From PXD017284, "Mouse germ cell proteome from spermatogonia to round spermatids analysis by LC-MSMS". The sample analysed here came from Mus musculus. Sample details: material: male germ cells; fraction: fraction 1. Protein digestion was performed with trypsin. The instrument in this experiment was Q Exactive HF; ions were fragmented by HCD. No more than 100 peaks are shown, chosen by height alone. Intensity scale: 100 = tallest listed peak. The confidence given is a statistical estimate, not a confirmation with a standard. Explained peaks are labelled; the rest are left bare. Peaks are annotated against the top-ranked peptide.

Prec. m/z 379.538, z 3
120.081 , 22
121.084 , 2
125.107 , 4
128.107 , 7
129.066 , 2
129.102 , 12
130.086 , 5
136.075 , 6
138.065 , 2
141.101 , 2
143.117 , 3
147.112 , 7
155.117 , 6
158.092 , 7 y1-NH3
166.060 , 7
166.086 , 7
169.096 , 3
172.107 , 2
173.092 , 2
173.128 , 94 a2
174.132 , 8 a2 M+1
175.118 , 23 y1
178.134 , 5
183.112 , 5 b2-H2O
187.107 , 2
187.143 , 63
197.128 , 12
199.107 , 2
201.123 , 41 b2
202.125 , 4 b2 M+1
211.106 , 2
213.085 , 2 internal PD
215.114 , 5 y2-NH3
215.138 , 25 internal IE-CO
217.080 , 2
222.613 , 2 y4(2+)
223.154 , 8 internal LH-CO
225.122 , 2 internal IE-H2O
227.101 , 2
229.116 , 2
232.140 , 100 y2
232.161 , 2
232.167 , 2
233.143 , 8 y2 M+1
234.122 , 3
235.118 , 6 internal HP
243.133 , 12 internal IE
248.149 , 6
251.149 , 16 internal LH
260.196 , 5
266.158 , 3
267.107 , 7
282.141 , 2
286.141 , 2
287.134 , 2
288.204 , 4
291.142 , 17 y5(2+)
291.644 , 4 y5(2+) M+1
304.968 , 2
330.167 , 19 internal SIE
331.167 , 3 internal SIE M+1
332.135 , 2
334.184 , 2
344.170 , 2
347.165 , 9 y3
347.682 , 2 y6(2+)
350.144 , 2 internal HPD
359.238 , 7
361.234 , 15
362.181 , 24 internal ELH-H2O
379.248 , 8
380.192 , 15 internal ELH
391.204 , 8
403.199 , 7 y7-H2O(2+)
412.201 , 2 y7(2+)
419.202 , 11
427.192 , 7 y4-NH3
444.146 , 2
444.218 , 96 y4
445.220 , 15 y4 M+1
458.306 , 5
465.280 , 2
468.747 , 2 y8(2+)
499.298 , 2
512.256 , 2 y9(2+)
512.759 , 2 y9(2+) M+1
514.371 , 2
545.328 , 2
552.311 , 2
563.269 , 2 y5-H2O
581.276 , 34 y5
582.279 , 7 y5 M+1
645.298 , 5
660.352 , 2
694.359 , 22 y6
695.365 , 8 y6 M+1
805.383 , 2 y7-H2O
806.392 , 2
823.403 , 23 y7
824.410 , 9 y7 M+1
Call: LSIELHPDGR - 99%
Elemental formula: C49H81N15O16
Monoisotopic mass: 1135.5986 Da
Explained intensity: 69%
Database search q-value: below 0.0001
Taxon: Mus musculus